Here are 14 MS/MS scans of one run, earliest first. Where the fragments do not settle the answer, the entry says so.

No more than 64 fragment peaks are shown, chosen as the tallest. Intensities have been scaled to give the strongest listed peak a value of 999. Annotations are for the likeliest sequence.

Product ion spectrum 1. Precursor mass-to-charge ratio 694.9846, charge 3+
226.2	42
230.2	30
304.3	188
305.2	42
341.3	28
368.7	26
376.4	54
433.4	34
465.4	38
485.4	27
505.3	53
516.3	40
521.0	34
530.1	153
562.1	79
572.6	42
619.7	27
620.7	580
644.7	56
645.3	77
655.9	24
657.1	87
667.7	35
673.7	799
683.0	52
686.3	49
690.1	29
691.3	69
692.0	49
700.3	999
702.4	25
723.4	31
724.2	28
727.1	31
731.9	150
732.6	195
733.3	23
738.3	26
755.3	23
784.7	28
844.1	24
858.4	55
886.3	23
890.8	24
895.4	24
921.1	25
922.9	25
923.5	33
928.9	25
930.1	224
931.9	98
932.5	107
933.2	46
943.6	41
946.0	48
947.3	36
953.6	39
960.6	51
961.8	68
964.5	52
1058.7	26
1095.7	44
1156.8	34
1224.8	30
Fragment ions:
  304.3 y2
  376.4 b1
  505.3 b2
  562.1 y8++
  620.7 b3
  673.7 b9++
  731.9 y11++
  932.5 a6
  960.6 b6
Best match: [TMTpro]-AEDPQDEQERM[Oxidation]EER at M+1 99%
PTMs: a TMTpro tag on the N-terminus and oxidation on M11
Theoretical neutral mass: 2080.9292 Da
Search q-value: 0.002

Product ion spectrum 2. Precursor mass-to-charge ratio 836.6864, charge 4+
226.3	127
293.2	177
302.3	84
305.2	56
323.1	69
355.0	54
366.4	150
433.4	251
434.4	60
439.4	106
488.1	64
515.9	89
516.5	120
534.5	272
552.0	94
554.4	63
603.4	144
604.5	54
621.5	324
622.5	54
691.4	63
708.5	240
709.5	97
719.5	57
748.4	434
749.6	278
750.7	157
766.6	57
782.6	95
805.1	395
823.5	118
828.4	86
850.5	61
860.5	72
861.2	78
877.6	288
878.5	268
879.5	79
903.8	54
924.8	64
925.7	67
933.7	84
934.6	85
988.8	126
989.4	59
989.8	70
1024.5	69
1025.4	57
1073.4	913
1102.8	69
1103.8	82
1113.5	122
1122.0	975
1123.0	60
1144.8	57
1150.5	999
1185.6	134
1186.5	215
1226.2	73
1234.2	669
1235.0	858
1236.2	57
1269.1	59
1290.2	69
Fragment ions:
  355.0 y7++
  433.4 b1
  434.4 b1 M+1
  439.4 y4-H2O or b5++
  515.9 y10++
  534.5 b2
  552.0 b8++
  554.4 y5
  603.4 b3-H2O
  621.5 b3
  622.5 b3 M+1
  691.4 y7-NH3
  708.5 y7
  709.5 y7 M+1
  748.4 y22+++
  823.5 y25+++
  861.2 y17++
  877.6 b5
  933.7 y9
  989.4 y19++
  1073.4 y21++
  1102.8 b8
  1122.0 y22++
  1144.8 y12
  1150.5 y23++
  1185.6 y24++
  1234.2 y25++
Best match: [TMTpro]-QTSQQPAGPPAQQRPPPQ[Deamidated]GGPPQPGPGPQR 35%; [TMTpro]-QTSQQPAGPPAQQ[Deamidated]RPPPQGGPPQPGPGPQR 30%; [TMTpro]-QTSQQPAGPPAQ[Deamidated]QRPPPQGGPPQPGPGPQR 15%; [TMTpro]-QTSQQPAGPPAQQRPPPQGGPPQ[Deamidated]PGPGPQR 10%

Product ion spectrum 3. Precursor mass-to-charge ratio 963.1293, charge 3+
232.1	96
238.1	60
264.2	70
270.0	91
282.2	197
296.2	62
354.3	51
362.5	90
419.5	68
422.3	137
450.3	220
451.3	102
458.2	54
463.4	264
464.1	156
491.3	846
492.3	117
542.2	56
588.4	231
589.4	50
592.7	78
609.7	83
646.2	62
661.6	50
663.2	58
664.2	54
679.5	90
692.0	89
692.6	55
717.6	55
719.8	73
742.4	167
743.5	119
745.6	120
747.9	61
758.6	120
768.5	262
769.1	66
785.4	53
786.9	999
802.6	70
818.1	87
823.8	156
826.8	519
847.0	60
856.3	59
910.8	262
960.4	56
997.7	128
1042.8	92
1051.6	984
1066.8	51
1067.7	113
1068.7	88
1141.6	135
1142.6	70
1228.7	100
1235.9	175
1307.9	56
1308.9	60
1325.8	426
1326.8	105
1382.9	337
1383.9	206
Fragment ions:
  232.1 y2 or y5++
  362.5 b1
  463.4 y5
  588.4 b3
  589.4 b3 M+1
  592.7 y6
  661.6 y7-H2O
  679.5 y7
  692.0 y16++
  742.4 y17++
  769.1 y18-H2O++
  786.9 b5
  823.8 y9
  826.8 y19++
  910.8 y21++ or y10
  997.7 y11
  1066.8 y12-H2O
  1067.7 b8 or y12-NH3
  1141.6 y13
  1142.6 y13 M+1
  1228.7 y14
  1235.9 b10
  1308.9 y15-NH3
  1325.8 y15
  1326.8 y15 M+1
  1382.9 y16
  1383.9 y16 M+1
Best match: [TMTpro]-GEPPTPPSPAPATGPSGSSSGSSEGSSGR at M+1 99%
PTMs: a TMTpro tag on the N-terminus
Theoretical neutral mass: 2885.3600 Da
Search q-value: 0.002

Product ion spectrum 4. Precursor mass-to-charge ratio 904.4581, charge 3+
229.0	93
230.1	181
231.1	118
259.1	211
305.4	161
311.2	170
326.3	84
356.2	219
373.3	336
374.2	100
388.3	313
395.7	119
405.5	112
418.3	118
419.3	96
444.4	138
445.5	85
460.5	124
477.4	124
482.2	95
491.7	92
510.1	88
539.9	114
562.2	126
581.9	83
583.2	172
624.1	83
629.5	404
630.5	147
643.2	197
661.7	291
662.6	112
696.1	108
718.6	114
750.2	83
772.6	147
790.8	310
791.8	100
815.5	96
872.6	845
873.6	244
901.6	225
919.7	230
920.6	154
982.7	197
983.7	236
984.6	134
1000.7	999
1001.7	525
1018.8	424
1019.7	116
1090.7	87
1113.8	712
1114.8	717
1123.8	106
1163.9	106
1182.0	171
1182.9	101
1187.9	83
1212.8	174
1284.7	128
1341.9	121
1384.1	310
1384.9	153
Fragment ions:
  373.3 y3
  374.2 y3 M+1
  444.4 y4
  460.5 b5++
  510.1 b6++
  629.5 y6
  630.5 y6 M+1
  772.6 b4-H2O
  790.8 b4
  791.8 b4 M+1
  815.5 y8
  872.6 y9
  873.6 y9 M+1
  919.7 b5
  1000.7 y10
  1001.7 y10 M+1
  1018.8 b6
  1019.7 b6 M+1
  1113.8 y11
  1163.9 b7-H2O
  1182.0 b7
  1182.9 b7 M+1
  1212.8 y12
  1384.1 y14
  1384.9 y14 M+1
Best match: EEVK[TMTpro]EVYM[Oxidation]GNVIQGGEGQAPTR 99%
PTMs: a TMTpro tag on K4 and oxidation on M8
Theoretical neutral mass: 2710.3557 Da

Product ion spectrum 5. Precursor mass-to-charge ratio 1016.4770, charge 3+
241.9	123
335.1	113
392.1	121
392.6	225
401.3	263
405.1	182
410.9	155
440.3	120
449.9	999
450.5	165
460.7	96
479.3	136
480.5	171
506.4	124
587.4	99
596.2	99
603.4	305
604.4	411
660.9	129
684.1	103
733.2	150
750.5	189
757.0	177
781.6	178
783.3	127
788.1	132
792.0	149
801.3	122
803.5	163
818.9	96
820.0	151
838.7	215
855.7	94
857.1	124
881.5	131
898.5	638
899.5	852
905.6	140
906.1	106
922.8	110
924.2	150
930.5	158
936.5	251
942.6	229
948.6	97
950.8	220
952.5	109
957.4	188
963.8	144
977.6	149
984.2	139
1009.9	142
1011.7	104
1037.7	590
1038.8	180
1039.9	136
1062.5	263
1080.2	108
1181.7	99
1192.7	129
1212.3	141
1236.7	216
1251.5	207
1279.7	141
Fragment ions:
  401.3 y7++
  449.9 y8++
  479.3 b2
  506.4 y4
  603.4 y5
  750.5 b5
  801.3 y7
  898.5 y8
  906.1 b17++
  950.8 b7
  984.2 b19-H2O++
  1037.7 b8
  1038.8 b8 M+1
Best match: [TMTpro]-SSPSSSLSPGSGGTDSDSSYPPTPTTER at M+2 90%
PTMs: a TMTpro tag on the N-terminus
Theoretical neutral mass: 3044.4019 Da

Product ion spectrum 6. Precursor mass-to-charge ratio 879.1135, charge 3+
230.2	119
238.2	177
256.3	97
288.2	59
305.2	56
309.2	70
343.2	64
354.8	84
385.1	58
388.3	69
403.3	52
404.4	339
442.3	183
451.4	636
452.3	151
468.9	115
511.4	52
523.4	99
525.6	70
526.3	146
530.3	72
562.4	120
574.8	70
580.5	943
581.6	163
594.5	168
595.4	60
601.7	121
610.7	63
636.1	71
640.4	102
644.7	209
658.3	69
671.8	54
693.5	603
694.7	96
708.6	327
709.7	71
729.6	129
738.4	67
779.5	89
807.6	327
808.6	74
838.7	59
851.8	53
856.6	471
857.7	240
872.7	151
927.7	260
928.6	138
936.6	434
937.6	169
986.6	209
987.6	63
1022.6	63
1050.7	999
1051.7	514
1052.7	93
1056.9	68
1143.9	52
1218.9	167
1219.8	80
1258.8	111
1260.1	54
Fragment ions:
  354.8 b4++
  404.4 b5++
  451.4 y1
  468.9 b6++
  523.4 b2
  580.5 y2
  581.6 y2 M+1
  594.5 b3
  595.4 b3 M+1
  644.7 b10-H2O++
  693.5 y3
  708.6 b4
  709.7 b4 M+1
  807.6 b5
  808.6 b5 M+1
  838.7 y4-H2O
  856.6 y4
  857.7 y4 M+1
  927.7 y5
  928.6 y5 M+1
  936.6 b6
  937.6 b6 M+1
  1050.7 b7
  1051.7 b7 M+1
  1143.9 y7
  1218.9 b9
  1219.8 b9 M+1
  1258.8 y8
Best match: [TMTpro]-M[Oxidation]AANVENPASADSEAYIEK[TMTpro] at M+1 98%
PTMs: a TMTpro tag on the N-terminus, oxidation on M1 and a TMTpro tag on K19
Theoretical neutral mass: 2633.3140 Da
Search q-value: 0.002

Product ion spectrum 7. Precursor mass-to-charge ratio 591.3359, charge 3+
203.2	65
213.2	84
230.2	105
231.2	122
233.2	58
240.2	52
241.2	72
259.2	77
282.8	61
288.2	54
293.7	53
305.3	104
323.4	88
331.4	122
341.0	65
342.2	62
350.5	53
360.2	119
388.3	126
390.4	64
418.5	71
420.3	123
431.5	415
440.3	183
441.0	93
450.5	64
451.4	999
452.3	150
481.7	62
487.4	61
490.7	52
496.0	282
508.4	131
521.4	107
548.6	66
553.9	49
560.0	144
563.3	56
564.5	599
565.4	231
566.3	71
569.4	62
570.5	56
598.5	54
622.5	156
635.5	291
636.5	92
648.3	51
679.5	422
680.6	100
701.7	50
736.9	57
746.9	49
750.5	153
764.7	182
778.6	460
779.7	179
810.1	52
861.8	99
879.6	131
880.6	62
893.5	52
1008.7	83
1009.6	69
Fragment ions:
  282.8 y2++
  420.3 b1
  431.5 b6-H2O++
  440.3 b6++
  451.4 y1
  452.3 y1 M+1
  496.0 b7-H2O++
  521.4 b2
  564.5 y2
  565.4 y2 M+1
  569.4 b8++
  622.5 b3
  635.5 y3
  636.5 y3 M+1
  679.5 b4
  680.6 b4 M+1
  764.7 y4
  778.6 b5
  779.7 b5 M+1
  879.6 b6
  880.6 b6 M+1
  1008.7 b7
Best match: [TMTpro]-N[Deamidated]TTGVTEEALK[TMTpro] 99%
PTMs: a TMTpro tag on the N-terminus, deamidation on N1 and a TMTpro tag on K11
Theoretical neutral mass: 1770.9860 Da
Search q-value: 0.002

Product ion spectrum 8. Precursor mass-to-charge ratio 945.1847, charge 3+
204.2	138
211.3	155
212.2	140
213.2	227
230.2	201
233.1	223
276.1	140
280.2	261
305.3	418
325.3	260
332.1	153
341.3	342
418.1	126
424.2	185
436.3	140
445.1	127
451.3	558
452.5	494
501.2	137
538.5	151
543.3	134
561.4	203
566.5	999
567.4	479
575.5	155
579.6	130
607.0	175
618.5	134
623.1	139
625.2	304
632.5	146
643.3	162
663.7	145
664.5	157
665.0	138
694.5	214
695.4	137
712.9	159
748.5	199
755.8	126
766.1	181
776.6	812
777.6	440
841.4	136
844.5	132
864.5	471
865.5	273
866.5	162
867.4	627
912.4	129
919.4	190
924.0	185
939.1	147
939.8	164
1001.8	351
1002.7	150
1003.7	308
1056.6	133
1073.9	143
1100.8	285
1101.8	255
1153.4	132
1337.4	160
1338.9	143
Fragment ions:
  451.3 y1
  538.5 a2
  566.5 b2
  567.4 b2 M+1
  579.6 y8++
  623.1 y9++
  694.5 y3
  776.6 b4
  777.6 b4 M+1
  864.5 y5
  865.5 y5 M+1
  924.0 y14++
  1001.8 y6
  1002.7 y6 M+1
  1100.8 y7 or b7
Best match: [TMTpro]-FNPLPLNPQDFSGVHGINEK[TMTpro] at M+2 90%; [TMTpro]-FNPLPLN[Deamidated]PQDFSGVHGINEK[TMTpro] at M+1 5%
PTMs: a TMTpro tag on the N-terminus and a TMTpro tag on K20
Theoretical neutral mass: 2830.5263 Da

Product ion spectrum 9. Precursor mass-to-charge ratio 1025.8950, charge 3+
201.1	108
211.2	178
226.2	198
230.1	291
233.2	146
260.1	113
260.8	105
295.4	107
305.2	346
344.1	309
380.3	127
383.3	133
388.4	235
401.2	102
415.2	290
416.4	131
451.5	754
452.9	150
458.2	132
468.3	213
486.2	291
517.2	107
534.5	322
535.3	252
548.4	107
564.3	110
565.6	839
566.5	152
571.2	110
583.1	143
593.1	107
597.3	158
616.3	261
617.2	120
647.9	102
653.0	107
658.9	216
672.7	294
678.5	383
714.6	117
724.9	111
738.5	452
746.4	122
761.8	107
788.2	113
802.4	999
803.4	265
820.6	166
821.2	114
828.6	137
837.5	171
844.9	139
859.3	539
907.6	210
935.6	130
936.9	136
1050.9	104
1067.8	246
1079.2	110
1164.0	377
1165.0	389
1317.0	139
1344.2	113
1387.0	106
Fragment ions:
  451.5 y1
  534.5 b6++
  548.4 y2-NH3
  565.6 y2
  566.5 y2 M+1
  616.3 b7++
  672.7 b8++
  678.5 y3
  802.4 b10++
  820.6 y5
  935.6 y6
  1067.8 b6
  1164.0 b17++ or y8
Best match: [TMTpro]-YTQRVDYIMQLPVPMDAALNK[TMTpro] at M+1 45%; [TMTpro]-YTQ[Deamidated]RVDYIMQLPVPMDAALNK[TMTpro] 45%; [TMTpro]-YTQRVDYIMQ[Deamidated]LPVPMDAALNK[TMTpro] 5%

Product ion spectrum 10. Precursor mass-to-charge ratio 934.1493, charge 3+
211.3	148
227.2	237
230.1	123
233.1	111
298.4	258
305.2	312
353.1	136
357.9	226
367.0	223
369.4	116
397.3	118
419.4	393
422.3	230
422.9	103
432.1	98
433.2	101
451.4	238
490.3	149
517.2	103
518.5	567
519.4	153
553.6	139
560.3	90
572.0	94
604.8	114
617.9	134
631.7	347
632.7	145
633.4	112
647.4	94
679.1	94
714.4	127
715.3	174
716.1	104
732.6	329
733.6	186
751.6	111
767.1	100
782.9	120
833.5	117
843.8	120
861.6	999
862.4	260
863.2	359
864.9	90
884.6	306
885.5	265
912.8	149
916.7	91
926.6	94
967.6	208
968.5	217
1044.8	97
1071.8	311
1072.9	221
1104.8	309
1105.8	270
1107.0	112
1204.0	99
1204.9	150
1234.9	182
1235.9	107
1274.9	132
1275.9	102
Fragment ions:
  227.2 y3++
  369.4 y6++
  419.4 b1
  490.3 y12+++ or a2
  518.5 b2
  519.4 b2 M+1
  631.7 b3
  632.7 b3 M+1
  732.6 b4
  733.6 b4 M+1
  782.9 y13++
  861.6 b5
  864.9 y14++
  884.6 y7
  1071.8 b7
  1072.9 b7 M+1
  1234.9 b8
  1235.9 b8 M+1
Best match: [TMTpro]-NVITEPIYPEAVHM[Oxidation]FAVNMFR at M+2 85%; [TMTpro]-NVITEPIYPEAVHMFAVNM[Oxidation]FR at M+2 10%; [TMTpro]-NVITEPIYPEAVHM[Oxidation]FAVN[Deamidated]MFR at M+1 5%
PTMs: a TMTpro tag on the N-terminus and oxidation on M14
Theoretical neutral mass: 2797.4256 Da

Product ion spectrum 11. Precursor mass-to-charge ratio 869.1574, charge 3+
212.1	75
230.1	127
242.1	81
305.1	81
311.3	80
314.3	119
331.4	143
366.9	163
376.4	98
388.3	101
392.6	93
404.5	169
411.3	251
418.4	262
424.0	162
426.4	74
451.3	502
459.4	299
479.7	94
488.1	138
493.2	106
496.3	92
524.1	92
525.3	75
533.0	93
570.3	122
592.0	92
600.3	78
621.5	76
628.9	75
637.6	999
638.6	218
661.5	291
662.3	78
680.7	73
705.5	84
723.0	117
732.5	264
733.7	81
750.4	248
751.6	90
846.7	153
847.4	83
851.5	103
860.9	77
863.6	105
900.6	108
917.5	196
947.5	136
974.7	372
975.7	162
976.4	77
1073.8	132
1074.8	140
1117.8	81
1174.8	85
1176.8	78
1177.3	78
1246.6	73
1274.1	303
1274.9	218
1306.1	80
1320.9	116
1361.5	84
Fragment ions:
  376.4 a1
  404.5 b1
  451.3 y1
  637.6 y2
  638.6 y2 M+1
  661.5 b3
  732.5 b4
  750.4 y3
  751.6 y3 M+1
  846.7 b5 or y4-NH3
  900.6 b6-NH3
  917.5 b6
  974.7 b7
  975.7 b7 M+1
  976.4 b17-H2O++
  1073.8 b8
  1174.8 b9
  1176.8 y7
  1274.1 y8
  1274.9 y8 M+1
Best match: [TMTpro]-VWAANAGVTASPPTDLIWK[TMTpro] 99%
PTMs: a TMTpro tag on the N-terminus and a TMTpro tag on K19
Theoretical neutral mass: 2604.4561 Da
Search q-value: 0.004

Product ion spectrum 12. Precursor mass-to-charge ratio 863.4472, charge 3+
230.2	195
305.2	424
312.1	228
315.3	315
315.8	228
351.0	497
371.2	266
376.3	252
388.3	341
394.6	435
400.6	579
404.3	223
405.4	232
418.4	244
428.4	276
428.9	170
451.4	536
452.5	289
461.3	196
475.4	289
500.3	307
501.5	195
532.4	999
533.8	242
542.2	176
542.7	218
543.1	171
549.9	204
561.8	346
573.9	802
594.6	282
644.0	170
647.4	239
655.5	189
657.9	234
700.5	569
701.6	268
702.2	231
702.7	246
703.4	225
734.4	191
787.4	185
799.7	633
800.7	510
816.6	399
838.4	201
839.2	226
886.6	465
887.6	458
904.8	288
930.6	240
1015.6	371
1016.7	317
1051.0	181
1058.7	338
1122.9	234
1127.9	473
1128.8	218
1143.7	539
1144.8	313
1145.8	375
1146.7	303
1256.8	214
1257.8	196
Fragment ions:
  312.1 y2
  404.3 b1
  500.3 y4
  532.4 b2
  700.5 b4
  701.6 b4 M+1
  702.2 y6
  799.7 b5
  886.6 y8
  930.6 b6
  1015.6 y9
  1058.7 b7
  1143.7 y10
  1144.8 y10 M+1
  1145.8 b8
  1146.7 b8 M+1
  1256.8 y11
  1257.8 y11 M+1
Best match: [TMTpro]-VQPAVMQSWLQEALSDSTHR at M+1 99%
PTMs: a TMTpro tag on the N-terminus
Theoretical neutral mass: 2586.3185 Da
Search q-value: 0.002

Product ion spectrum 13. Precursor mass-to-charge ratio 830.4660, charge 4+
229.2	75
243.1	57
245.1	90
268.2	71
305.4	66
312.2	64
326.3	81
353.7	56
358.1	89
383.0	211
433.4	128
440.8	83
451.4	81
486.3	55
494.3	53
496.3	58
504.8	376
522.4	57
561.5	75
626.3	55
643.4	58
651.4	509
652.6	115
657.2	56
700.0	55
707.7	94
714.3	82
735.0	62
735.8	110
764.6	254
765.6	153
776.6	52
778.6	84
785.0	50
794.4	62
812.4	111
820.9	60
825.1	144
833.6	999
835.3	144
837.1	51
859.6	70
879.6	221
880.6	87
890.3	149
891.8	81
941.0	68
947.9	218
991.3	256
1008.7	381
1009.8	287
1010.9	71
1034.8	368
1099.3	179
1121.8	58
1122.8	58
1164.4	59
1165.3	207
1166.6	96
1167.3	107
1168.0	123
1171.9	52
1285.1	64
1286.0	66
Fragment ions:
  326.3 b3++
  383.0 b4++
  433.4 b1
  486.3 b2-H2O
  504.8 b6++
  643.4 y8++
  651.4 b3
  652.6 b3 M+1
  700.0 y9++
  735.8 y10++
  764.6 b4
  765.6 b4 M+1
  785.0 y11++
  833.6 y12++
  859.6 y4
  879.6 b5
  880.6 b5 M+1
  890.3 y13++ or y21+++
  947.9 y14++
  991.3 y15++
  1008.7 b6
  1009.8 b6 M+1
  1034.8 y16++
  1099.3 y17++
  1121.8 b7
  1286.0 y8
Best match: [TMTpro]-QAFLDELESSDLPVALLLAQ[Deamidated]HK[TMTpro]DR at M+1 85%; anything else 15%
PTMs: a TMTpro tag on the N-terminus, deamidation on Q20 and a TMTpro tag on K22
Theoretical neutral mass: 3316.8164 Da

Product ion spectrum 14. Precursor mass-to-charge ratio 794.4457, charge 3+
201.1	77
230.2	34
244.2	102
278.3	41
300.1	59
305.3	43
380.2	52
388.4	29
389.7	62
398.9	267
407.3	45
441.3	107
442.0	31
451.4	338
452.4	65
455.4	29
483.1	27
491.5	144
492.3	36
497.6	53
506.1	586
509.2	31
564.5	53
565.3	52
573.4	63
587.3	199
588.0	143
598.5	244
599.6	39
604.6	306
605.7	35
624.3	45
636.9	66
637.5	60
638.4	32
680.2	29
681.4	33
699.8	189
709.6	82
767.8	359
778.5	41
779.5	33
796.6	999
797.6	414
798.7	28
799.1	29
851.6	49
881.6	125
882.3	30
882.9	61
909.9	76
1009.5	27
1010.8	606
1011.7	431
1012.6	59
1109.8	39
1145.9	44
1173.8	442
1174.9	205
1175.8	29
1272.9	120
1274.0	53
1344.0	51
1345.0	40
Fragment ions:
  300.1 y2++
  398.9 y4++
  451.4 y1
  452.4 y1 M+1
  491.5 b1
  492.3 b1 M+1
  506.1 b5++
  598.5 y2
  599.6 y2 M+1
  604.6 b2
  605.7 b2 M+1
  699.8 y3
  767.8 b3
  796.6 y4
  797.6 y4 M+1
  881.6 b4
  909.9 y5
  1010.8 b5
  1011.7 b5 M+1
  1109.8 y7
  1173.8 b6
  1174.9 b6 M+1
  1272.9 b7
  1274.0 b7 M+1
  1344.0 b8
  1345.0 b8 M+1
Best match: [TMTpro]-WLYNEYVAELPTFK[TMTpro] 90%
PTMs: a TMTpro tag on the N-terminus and a TMTpro tag on K14
Theoretical neutral mass: 2380.2964 Da
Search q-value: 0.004

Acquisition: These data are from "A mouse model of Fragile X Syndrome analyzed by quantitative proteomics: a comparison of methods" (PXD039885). The specimen is from Mus musculus. Proteins were proteolysed with trypsin. Instrument = Orbitrap Eclipse; fragmentation = HCD. Low-resolution MS/MS; allow 0.5 m/z on fragment masses.